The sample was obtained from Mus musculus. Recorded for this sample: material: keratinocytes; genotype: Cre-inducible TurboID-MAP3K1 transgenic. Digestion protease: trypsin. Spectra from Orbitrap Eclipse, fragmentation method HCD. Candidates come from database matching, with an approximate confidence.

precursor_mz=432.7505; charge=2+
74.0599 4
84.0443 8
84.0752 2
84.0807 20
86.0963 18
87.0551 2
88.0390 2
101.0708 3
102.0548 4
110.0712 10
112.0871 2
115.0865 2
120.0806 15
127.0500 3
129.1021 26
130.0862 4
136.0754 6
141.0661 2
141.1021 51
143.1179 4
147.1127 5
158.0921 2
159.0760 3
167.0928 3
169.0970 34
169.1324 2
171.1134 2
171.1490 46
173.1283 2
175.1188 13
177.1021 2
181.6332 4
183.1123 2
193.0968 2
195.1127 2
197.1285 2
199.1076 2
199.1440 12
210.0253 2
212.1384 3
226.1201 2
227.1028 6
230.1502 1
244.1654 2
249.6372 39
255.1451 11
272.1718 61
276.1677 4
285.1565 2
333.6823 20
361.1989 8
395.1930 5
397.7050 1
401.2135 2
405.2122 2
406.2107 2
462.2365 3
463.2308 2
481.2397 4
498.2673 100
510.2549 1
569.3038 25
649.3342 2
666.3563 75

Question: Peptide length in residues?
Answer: Its length is 8 residues.

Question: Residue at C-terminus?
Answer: Arginine, R.

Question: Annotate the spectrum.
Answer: 175.12 (y1 +R), 272.17 (y2 +P), 401.21 (y3 +E), 498.27 (y4 +P), 249.64 (y4²⁺), 569.30 (y5 +A), 285.16 (y5²⁺), 666.36 (y6 +P), 333.68 (y6²⁺), 199.14 (b2 +VV), 158.09 (y1-NH3), 255.15 (y2-NH3), 481.24 (y4-NH3), 649.33 (y6-NH3), 171.15 (a2), 141.10 (internal PA-CO), 169.10 (internal PA), 169.13 (internal VP-CO), 197.13 (internal VP), 199.11 (internal PE-CO), 227.10 (internal PE), 395.19 (internal PAPE), 84.04 (E-H2O immonium), 102.05 (E immonium), 112.09 (R-NH3 immonium)

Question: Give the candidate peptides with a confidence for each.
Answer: VVPAPEPR
Certainty: very high